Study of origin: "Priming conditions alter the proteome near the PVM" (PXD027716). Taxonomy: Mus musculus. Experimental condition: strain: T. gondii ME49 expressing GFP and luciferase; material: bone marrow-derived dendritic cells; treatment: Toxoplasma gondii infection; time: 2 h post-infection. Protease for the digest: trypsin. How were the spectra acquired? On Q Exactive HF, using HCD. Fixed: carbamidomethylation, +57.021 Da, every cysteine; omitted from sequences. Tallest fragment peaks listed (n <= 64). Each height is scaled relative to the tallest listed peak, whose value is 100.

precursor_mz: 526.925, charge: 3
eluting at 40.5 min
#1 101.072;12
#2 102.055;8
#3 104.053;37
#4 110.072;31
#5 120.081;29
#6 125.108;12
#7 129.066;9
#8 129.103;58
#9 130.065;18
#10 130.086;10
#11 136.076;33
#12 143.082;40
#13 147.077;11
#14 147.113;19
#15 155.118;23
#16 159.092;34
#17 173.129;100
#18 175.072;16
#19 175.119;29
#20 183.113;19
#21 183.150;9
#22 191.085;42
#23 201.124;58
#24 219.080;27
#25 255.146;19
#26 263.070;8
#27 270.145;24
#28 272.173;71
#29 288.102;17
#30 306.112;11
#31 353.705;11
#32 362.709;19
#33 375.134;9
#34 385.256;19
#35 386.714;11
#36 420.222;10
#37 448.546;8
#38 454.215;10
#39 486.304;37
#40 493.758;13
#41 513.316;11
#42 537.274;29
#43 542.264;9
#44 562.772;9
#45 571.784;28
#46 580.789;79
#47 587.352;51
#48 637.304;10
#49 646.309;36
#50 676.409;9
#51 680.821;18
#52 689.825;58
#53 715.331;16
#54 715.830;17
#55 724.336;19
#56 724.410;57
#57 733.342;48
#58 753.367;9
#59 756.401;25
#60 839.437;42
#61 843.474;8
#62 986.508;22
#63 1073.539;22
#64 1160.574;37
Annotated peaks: 175.119 [y1 +R], 272.173 [y2 +P], 385.256 [y3 +L], 486.304 [y4 +T], 587.352 [y5 +T], 724.410 [y6 +H], 362.709 [y6++], 839.437 [y7 +D], 420.222 [y7++], 986.508 [y8 +F], 493.758 [y8++], 1073.539 [y9 +S], 537.274 [y9++], 1160.574 [y10 +S], 580.789 [y10++], 646.309 [y11++ +M], 689.825 [y12++ +S], 733.342 [y13++ +S], 201.124 [b2 +LS], 255.146 [y2-NH3], 353.705 [y6-H2O++], 571.784 [y10-H2O++], 637.304 [y11-H2O++], 680.821 [y12-H2O++], 724.336 [y13-H2O++], 183.113 [b2-H2O], 270.145 [b3-H2O], 173.129 [a2], 147.077 [int. SS-CO], 175.072 [int. SS], 191.085 [int. SM-CO], 219.080 [int. SM], 288.102 [int. SSM-H2O], 306.112 [int. SSM], 104.053 [imm. M], 110.072 [imm. H], 120.081 [imm. F]
Best hit: LSSMSSFDHTTLPR
Confidence: 0.99
Alternatives: none in contention
Formula: C67H107N19O23S; Theoretical neutral mass: 1577.7508 Da; Matched intensity: 73%; Bond coverage: 13 of 13; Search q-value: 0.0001; Protein: Cis-aconitate decarboxylase (Acod1, P54987); Position in protein: 471-484; Taxon: Mus musculus; Observed mass: 1577.753 Da; Stretches of unproven order: none